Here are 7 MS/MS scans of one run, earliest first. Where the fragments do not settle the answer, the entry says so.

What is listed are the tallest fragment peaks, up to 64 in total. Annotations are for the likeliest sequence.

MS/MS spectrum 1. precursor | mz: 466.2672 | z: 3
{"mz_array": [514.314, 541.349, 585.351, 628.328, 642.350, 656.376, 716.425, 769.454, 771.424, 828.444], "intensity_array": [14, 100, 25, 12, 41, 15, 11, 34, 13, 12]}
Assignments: 541.35: y5, 628.33: b6, 642.35: y12++, 656.38: y6, 769.45: y7
ID: LAEEGKLDPVVGR[+14.0157] (35%); else another sequence or form (65%)

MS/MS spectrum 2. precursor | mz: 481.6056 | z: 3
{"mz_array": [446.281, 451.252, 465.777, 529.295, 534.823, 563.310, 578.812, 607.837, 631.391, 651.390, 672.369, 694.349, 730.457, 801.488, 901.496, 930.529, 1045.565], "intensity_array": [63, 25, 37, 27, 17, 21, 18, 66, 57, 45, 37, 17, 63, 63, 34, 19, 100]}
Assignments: 446.28: y4, 465.78: y8++, 578.81: y10-NH3++, 631.39: y5, 672.37: y12++, 730.46: y6, 801.49: y7, 930.53: y8, 1045.57: y9
ID: VIGQDEAVK[+57.0215]AISR (90%)
Intensity explained: 65%
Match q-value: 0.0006

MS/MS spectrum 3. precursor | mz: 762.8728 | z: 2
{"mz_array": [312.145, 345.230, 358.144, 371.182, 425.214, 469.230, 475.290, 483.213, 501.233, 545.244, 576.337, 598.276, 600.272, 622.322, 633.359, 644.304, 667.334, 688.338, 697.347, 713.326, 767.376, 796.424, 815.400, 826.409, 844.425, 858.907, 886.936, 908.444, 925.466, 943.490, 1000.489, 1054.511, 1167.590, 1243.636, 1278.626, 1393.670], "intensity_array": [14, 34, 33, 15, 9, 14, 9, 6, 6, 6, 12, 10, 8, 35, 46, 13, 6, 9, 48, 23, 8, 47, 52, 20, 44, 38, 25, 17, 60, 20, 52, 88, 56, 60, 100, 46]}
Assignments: 358.14: b3, 469.23: internal PT[+27.9949]LE, 475.29: y4, 576.34: y5, 598.28: internal PT[+27.9949]LEE, 600.27: b5, 633.36: y6, 688.34: y12-H2O++, 697.35: y12++, 796.42: y7, 908.44: y8-NH3, 925.47: y8, 1054.51: y9, 1167.59: y10, 1278.63: y11-H2O
ID: MPT[+27.9949]LEEYGTNLTK (85%); else another sequence or form (15%)
Intensity explained: 51%
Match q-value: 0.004

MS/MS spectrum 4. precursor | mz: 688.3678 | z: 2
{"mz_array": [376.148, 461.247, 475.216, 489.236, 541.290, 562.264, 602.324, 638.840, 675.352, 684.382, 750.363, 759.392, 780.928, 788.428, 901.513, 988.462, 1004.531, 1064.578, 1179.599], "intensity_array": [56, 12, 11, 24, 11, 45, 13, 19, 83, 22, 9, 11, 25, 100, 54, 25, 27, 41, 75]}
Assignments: 475.22: b4, 489.24: internal PDYL, 562.26: y5, 602.32: internal PDYLL, 638.84: y11++, 675.35: y6, 788.43: y7, 901.51: y8, 1064.58: y9, 1179.60: y10
ID: VPDYLLLTNN[+0.9840]GR (75%); else VPDYLLLTN[+0.9840]NGR (20%)

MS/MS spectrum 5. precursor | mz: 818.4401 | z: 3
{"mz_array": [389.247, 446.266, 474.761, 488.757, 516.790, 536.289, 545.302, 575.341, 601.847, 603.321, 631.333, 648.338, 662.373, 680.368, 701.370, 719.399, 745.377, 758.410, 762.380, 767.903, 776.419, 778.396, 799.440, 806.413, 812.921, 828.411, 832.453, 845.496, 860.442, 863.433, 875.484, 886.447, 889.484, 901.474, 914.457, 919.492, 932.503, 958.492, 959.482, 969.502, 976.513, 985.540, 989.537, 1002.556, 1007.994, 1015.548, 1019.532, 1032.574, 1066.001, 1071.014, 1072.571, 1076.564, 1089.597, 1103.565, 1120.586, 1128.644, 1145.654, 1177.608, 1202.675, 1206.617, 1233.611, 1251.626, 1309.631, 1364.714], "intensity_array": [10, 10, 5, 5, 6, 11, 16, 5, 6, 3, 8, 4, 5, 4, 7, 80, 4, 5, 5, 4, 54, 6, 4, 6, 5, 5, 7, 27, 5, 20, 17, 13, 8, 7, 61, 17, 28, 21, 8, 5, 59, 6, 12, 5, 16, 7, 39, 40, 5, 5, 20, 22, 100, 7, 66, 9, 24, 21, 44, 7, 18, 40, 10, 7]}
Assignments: 389.25: y3, 488.76: b8++, 536.29: b9-H2O++, 545.30: b9++, 575.34: y5, 601.85: b10++, 648.34: b5, 662.37: y6, 719.40: y7, 762.38: b6, 863.43: b7, 932.50: y9, 958.49: b8-H2O, 959.48: b8-NH3, 976.51: b8, 1019.53: y10, 1072.57: b9-NH3, 1089.60: b9, 1103.57: y11-NH3, 1120.59: y11, 1202.68: b10, 1233.61: y12-H2O, 1251.63: y12, 1364.71: y13
ID: TVDFK[+57.0215]NTLLIMTSNVGSSVIEK (45%); else [+57.0215]-TVDFKNTLLIMTSNVGSSVIEK (15%); else TVD[+57.0215]FKNTLLIMTSNVGSSVIEK (10%); else another sequence or form (30%)

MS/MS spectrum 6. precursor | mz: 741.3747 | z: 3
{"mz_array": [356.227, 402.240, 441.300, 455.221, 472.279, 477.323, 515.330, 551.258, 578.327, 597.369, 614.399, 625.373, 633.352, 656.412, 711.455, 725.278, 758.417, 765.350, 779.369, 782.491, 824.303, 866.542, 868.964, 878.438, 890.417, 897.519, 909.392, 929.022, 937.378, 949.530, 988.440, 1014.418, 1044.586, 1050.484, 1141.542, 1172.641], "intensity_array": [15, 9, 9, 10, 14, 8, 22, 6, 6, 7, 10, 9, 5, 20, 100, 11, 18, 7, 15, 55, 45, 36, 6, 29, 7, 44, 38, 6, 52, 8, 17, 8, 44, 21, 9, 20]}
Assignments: 356.23: y6++, 402.24: y3, 515.33: y4, 597.37: y5-NH3, 614.40: y5, 711.46: y6, 782.49: y7, 824.30: b8, 897.52: y8, 909.39: a9, 937.38: b9, 1044.59: y9, 1050.48: b10, 1172.64: y10
ID: ALGEAQDDILQFDAPVLINR and an aluminium ion in place of three protons (+23.958 Da), position not fixed by the fragments (90%)

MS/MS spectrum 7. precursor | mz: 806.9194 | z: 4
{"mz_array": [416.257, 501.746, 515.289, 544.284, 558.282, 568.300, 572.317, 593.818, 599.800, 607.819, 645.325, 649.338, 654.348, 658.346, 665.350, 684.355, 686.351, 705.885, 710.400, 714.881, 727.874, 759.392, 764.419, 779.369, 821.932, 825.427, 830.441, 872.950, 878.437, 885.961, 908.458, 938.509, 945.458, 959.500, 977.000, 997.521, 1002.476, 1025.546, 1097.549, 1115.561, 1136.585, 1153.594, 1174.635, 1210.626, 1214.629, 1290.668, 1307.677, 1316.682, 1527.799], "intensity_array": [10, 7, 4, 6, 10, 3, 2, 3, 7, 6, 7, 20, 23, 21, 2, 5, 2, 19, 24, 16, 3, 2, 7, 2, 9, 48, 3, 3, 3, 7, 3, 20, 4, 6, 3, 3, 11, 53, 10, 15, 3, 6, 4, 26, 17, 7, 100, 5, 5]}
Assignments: 416.26: y4, 501.75: b8++, 515.29: b4, 558.28: b9++, 568.30: y10-H2O++, 607.82: b10++, 645.33: y12-H2O++, 649.34: b11-H2O++, 654.35: y12++, 658.35: b11++, 705.89: b12-H2O++, 710.40: y6, 714.88: b12++, 727.87: y13++, 764.42: b13++, 821.93: b14++, 825.43: y7, 885.96: b15++, 938.51: y8, 959.50: b16++, 997.52: y18-NH3++, 1002.48: b8, 1025.55: y9, 1097.55: b9-H2O, 1115.56: b9, 1136.59: y10-NH3, 1153.59: y10, 1210.63: y11, 1214.63: b10, 1290.67: y12-NH3, 1307.68: y12
ID: TDK[+57.0215]IKDEDIVTLVDQFPGQSIDFFGALR (35%); else TDKIK[+57.0215]DEDIVTLVDQFPGQSIDFFGALR (10%); else TD[+57.0215]KIKDEDIVTLVDQFPGQSIDFFGALR (10%); else TDKIKDED[+57.0215]IVTLVDQFPGQSIDFFGALR (5%); else another sequence or form (40%)

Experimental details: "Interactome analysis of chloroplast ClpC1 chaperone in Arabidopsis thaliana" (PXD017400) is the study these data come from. The sample under study is from Arabidopsis thaliana. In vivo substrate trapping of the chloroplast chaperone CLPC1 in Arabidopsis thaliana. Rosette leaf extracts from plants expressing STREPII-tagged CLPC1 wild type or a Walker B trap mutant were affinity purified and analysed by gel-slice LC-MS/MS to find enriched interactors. Experimental condition: material: rosette leaf, StrepTactin affinity eluate. The enzyme used for digestion was trypsin. The peptides were measured on Q Exactive.